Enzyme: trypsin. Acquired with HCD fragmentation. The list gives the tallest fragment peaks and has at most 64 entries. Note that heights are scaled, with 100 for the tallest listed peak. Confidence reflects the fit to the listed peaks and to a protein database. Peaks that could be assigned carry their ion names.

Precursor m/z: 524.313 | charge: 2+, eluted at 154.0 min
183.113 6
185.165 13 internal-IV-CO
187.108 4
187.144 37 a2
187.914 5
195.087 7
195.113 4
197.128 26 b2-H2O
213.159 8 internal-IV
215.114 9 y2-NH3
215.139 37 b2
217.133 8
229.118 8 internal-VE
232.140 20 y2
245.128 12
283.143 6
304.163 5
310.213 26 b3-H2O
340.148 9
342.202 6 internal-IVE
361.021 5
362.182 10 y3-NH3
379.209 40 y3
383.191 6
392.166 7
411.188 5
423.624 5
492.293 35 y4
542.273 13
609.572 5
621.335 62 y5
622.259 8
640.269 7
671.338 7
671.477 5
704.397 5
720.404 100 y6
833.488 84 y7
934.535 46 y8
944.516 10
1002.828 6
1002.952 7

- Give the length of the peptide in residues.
  9 residues in total.

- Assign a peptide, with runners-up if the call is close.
  ITIVELFGR (99%)

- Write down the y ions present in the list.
  y2, y3, y4, y5, y6, y7 and y8.

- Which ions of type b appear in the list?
  b2.